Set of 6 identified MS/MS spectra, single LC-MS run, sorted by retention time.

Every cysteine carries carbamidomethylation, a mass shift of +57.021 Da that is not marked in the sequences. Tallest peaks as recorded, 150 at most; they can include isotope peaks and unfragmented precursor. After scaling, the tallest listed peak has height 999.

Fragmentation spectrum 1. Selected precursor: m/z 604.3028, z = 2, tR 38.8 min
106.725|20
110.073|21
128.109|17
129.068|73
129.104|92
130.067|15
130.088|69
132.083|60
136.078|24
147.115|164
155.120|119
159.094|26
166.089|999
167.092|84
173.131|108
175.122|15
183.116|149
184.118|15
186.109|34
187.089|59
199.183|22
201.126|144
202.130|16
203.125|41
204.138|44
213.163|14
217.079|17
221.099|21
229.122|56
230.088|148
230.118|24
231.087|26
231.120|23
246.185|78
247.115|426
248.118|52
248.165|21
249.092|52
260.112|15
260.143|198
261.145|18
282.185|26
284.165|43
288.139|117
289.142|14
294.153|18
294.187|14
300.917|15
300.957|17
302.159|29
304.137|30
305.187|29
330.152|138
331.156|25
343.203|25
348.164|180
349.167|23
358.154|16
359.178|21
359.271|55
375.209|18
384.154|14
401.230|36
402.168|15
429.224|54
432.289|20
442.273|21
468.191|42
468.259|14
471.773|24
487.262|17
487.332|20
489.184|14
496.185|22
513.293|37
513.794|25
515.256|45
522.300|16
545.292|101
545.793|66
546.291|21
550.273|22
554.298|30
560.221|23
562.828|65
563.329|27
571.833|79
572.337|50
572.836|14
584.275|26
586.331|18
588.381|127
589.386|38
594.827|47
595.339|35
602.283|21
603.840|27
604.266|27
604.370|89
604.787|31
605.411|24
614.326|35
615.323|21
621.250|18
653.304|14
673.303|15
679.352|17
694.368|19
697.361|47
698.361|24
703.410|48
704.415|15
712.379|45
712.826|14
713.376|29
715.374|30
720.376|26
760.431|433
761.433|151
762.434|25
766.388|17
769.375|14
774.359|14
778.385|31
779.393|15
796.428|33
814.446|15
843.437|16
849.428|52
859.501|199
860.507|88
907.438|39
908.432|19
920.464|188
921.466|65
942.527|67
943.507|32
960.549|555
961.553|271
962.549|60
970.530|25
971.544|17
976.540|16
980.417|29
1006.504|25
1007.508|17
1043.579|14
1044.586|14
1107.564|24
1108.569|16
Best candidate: TWAECQALTK, probability 90%
Mods: only the fixed ones | Monoisotopic mass: 1206.5703 Da | Neutral mass: 1206.591 Da
Assignments:
- 129.104: y(1)-H2O
- 130.088: y(1)-NH3
- 147.115: y(1)
- 159.094: immonium W
- 248.165: y(2)
- 260.143: a(2)
- 261.145: a(2) M+1
- 288.139: b(2)
- 289.142: b(2) M+1
- 359.178: b(3)
- 432.289: y(4)
- 720.376: y(6)
- 849.428: y(7)
- 920.464: y(8)
- 921.466: y(8) M+1
Likely interfering peptide: VM[Oxidation]TVGDTQLVK (2+), giving y(2) 246.185, b(2) 247.115, b(3) 348.164, y(3) 359.271, y(4) 487.332, y(5) 588.381, y(6) 703.410, y(7) 760.431, y(8) 859.501, y(9) 960.549

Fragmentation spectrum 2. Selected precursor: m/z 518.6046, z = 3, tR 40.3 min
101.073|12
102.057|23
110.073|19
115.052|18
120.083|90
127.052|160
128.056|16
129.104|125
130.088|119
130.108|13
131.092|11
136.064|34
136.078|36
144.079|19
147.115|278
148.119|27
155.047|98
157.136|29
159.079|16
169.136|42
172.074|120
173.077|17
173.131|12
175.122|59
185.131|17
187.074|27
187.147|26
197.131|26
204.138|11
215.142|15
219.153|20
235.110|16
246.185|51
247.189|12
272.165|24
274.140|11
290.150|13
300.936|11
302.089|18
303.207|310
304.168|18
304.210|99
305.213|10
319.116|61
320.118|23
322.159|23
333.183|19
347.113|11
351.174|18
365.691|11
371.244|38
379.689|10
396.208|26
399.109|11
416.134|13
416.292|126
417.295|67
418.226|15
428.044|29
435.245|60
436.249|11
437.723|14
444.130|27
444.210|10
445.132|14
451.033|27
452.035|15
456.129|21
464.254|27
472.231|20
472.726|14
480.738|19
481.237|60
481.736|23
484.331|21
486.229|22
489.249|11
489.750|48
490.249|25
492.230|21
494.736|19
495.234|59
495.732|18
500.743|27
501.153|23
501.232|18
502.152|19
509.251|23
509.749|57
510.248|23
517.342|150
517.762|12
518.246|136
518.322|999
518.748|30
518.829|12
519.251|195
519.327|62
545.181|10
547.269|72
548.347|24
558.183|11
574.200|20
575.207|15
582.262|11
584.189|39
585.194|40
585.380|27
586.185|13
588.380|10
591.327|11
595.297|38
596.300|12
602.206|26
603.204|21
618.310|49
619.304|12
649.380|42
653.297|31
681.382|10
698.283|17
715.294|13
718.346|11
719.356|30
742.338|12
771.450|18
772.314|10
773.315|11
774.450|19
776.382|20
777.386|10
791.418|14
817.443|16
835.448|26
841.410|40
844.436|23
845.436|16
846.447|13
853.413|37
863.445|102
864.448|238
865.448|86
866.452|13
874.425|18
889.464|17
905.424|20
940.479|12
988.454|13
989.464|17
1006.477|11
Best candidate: RFNEATGETLLM[Oxidation]R, probability 90%
Mods: oxidation on M12 | Monoisotopic mass: 1552.7668 Da | Organism: Brochothrix thermosphacta | Neutral mass: 1552.792 Da
Assignments:
- 102.057: immonium E
- 120.083: immonium F
- 144.079: b(2)-NH3++
- 175.122: y(1)
- 274.140: b(4)++
- 322.159: y(2)
- 351.174: b(6)-H2O++
- 371.244: y(3)-CH4SO
- 379.689: b(7)-H2O++
- 418.226: b(3)
- 435.245: y(3)
- 436.249: y(3) M+1
- 444.210: b(8)-H2O++
- 484.331: y(4)-CH4SO
- 494.736: b(9)-H2O++
- 547.269: b(4)
- 585.380: y(5)-CH4SO
- 618.310: b(5)
- 649.380: y(5)
- 719.356: b(6)
- 771.450: y(7)-CH4SO
- 776.382: b(7)
- 777.386: b(7) M+1
- 817.443: y(7)-H2O
- 835.448: y(7)
- 905.424: b(8)
- 1006.477: b(9)

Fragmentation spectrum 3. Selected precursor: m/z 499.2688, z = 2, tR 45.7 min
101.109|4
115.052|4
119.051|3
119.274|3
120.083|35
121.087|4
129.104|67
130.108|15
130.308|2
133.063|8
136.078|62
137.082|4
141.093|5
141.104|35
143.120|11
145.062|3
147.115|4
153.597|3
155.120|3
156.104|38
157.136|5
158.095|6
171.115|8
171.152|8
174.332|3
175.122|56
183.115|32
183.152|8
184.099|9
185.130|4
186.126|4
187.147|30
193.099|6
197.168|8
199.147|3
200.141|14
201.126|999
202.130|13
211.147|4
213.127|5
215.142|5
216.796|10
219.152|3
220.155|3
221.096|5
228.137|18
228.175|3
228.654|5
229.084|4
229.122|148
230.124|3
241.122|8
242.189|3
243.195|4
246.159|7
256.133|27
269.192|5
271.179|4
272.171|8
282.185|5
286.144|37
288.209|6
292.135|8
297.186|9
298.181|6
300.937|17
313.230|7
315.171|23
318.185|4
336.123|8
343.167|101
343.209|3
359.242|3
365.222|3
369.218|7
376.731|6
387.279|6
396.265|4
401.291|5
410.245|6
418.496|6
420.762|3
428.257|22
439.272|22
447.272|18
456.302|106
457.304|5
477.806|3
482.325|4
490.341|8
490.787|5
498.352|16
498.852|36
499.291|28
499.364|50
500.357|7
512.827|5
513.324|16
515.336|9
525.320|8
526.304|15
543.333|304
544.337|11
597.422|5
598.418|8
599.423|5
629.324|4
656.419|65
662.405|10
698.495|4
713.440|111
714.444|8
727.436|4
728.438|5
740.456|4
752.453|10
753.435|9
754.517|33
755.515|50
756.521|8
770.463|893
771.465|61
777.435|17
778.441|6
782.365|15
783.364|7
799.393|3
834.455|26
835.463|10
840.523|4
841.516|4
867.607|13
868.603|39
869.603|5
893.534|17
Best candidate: YGDFQVLR, probability 90%
Mods: none | Monoisotopic mass: 996.5029 Da | Neutral mass: 996.523 Da
Assignments:
- 120.083: immonium F
- 121.087: immonium F M+1
- 136.078: immonium Y
- 137.082: immonium Y M+1
- 158.095: y(1)-NH3
- 175.122: y(1)
- 193.099: a(2)
- 221.096: b(2)
- 271.179: y(2)-NH3
- 288.209: y(2)
- 336.123: b(3)
- 387.279: y(3)
- 515.336: y(4)
- 662.405: y(5)
- 777.435: y(6)
- 778.441: y(6) M+1
- 834.455: y(7)
- 835.463: y(7) M+1

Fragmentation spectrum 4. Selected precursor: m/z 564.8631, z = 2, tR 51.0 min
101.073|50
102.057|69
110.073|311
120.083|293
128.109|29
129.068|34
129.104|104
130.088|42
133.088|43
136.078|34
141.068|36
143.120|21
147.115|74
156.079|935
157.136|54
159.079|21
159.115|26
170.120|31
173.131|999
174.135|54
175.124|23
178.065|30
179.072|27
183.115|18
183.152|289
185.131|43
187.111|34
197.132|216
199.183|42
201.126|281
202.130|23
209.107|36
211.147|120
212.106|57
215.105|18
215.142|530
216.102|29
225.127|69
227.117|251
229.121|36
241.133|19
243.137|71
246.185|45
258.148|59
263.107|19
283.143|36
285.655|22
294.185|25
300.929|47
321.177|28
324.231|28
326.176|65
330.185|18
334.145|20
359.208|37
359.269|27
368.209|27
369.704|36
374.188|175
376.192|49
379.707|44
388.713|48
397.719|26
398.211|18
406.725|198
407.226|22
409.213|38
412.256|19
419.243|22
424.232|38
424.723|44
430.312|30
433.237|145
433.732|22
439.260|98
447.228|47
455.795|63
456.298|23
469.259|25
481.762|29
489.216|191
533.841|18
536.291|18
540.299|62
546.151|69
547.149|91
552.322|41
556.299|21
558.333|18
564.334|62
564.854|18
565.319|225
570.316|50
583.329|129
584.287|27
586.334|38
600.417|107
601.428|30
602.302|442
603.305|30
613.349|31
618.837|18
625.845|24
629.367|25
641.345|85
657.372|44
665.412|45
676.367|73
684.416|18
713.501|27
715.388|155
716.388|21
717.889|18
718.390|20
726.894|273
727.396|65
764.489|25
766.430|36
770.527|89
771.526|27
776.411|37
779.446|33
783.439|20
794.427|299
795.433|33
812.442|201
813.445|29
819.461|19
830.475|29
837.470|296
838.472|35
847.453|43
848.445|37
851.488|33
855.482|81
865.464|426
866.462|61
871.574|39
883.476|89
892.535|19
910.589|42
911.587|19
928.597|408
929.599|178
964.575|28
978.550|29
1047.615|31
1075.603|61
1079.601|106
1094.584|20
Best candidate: TVGTGIGLAIVK, probability 99%
Mods: none | Monoisotopic mass: 1127.6914 Da | Neutral mass: 1127.712 Da
Assignments:
- 129.104: y(1)-H2O
- 130.088: y(1)-NH3
- 147.115: y(1)
- 173.131: a(2)
- 174.135: a(2) M+1
- 183.115: b(2)-H2O
- 201.126: b(2)
- 202.130: b(2) M+1
- 216.102: internal-GTG
- 246.185: y(2)
- 258.148: b(3)
- 359.269: y(3)
- 398.211: b(5)-H2O
- 430.312: y(4)
- 455.795: y(10)-H2O++
- 456.298: y(10)-H2O++ M+1
- 558.333: a(7)
- 586.334: b(7)
- 600.417: y(6)
- 713.501: y(7)
- 770.527: y(8)
- 771.526: y(8) M+1
- 871.574: y(9)
- 910.589: y(10)-H2O
- 911.587: y(10)-H2O M+1
- 928.597: y(10)
- 929.599: y(10) M+1

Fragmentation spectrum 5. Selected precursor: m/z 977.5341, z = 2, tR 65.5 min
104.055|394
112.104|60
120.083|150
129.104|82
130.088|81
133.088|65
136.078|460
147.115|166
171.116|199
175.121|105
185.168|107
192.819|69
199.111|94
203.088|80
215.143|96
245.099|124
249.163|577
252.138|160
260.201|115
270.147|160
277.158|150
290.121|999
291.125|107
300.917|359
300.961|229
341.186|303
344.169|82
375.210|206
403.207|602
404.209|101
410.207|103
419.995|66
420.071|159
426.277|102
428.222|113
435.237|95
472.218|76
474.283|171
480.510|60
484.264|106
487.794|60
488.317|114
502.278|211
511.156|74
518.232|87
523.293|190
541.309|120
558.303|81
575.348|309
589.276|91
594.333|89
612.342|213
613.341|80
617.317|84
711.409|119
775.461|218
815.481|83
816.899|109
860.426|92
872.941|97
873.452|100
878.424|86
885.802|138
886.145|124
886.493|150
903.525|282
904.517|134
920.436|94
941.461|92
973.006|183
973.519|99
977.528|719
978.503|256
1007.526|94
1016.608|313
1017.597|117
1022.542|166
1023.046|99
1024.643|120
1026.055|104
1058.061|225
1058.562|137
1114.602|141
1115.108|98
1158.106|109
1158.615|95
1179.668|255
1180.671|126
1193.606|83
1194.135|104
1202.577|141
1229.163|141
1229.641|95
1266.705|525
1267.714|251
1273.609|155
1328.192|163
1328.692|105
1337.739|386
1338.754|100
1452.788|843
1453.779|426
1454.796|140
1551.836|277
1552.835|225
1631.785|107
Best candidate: TGMLVDASYIQTVSDILK, probability 90%
Mods: none | Monoisotopic mass: 1953.0129 Da | Organism: Brochothrix thermosphacta | Neutral mass: 1953.054 Da
Assignments:
- 104.055: immonium M
- 129.104: y(1)-H2O
- 130.088: y(1)-NH3
- 136.078: immonium Y
- 147.115: y(1)
- 260.201: y(2)
- 290.121: b(3)
- 291.125: b(3) M+1
- 375.210: a(4)
- 403.207: b(4)
- 404.209: b(4) M+1
- 474.283: a(5)
- 484.264: b(5)-H2O
- 488.317: y(4)
- 502.278: b(5)
- 575.348: y(5)
- 775.461: y(7)
- 886.493: y(8)-NH3
- 903.525: y(8)
- 920.436: b(9)-H2O
- 977.528: precursor++
- 1016.608: y(9)
- 1179.668: y(10)
- 1180.671: y(10) M+1
- 1266.705: y(11)
- 1267.714: y(11) M+1
- 1337.739: y(12)
- 1338.754: y(12) M+1
- 1452.788: y(13)
- 1453.779: y(13) M+1
- 1551.836: y(14)
- 1552.835: y(14) M+1

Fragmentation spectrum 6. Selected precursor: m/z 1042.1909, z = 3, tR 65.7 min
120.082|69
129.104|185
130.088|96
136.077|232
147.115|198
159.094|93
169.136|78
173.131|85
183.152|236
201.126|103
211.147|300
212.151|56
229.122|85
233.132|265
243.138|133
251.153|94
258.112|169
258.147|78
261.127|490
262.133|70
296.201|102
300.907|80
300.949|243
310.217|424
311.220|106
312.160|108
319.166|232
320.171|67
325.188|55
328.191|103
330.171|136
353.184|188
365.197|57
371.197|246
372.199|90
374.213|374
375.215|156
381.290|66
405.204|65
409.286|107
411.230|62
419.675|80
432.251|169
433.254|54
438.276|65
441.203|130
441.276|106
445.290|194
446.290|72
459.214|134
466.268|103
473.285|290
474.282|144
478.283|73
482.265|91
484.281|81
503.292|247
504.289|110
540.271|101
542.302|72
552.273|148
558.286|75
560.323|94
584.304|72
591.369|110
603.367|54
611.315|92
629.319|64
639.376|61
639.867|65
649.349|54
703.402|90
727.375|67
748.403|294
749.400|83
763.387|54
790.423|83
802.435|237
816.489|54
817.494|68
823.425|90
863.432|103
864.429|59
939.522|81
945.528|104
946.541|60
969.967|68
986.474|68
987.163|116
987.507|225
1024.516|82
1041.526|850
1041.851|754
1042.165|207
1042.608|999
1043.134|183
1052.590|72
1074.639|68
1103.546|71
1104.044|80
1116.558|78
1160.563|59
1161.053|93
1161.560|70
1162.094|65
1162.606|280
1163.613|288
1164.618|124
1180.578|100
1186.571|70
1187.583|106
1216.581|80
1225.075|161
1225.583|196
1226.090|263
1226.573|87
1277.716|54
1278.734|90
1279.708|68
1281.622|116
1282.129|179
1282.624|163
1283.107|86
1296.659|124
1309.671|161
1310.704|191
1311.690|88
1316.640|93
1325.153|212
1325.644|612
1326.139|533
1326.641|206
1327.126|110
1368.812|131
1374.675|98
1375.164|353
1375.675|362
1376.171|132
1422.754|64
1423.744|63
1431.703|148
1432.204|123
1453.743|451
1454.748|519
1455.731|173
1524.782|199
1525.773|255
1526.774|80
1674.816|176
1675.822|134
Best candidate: LHNIIYNAIDEIESAM[Oxidation]TGM[Oxidation]LDPVFEEK, probability 90%
Mods: oxidation on M16 and oxidation on M19 | Monoisotopic mass: 3123.4781 Da | Organism: Brochothrix thermosphacta | Neutral mass: 3123.551 Da
Assignments:
- 120.082: immonium F
- 129.104: y(1)-H2O
- 130.088: y(1)-NH3
- 136.077: immonium Y
- 147.115: y(1)
- 251.153: b(2)
- 258.147: y(2)-H2O
- 365.197: b(3)
- 405.204: y(3)
- 478.283: b(4)
- 552.273: y(4)
- 584.304: b(10)++
- 591.369: b(5)
- 748.403: y(6)
- 749.400: y(6) M+1
- 863.432: y(7)
- 864.429: y(7) M+1
- 939.522: b(8)
- 1052.590: b(9)
- 1180.578: y(10)
- 1281.622: y(11)
- 1282.624: y(11) M+1
- 1296.659: b(11)
Likely interfering peptide: ESLEVAPAVAEYLTFDAEK (2+), giving b(3) 330.171, b(4) 459.214, b(5) 558.286, b(6) 629.319, y(7) 823.425, y(10) 1186.571, y(13) 1453.743, y(14) 1524.782

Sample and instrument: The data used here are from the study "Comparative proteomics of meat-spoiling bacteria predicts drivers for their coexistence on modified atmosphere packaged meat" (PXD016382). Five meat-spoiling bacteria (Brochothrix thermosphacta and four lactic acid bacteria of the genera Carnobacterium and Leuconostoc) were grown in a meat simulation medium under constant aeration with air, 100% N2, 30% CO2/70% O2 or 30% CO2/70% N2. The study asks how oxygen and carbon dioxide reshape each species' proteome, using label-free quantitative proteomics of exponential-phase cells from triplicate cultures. Recorded for this sample: material: bacterial cells; medium: meat simulation medium; time: exponential growth phase. Digest: trypsin. Spectra from Q Exactive HF-X, fragmentation method HCD.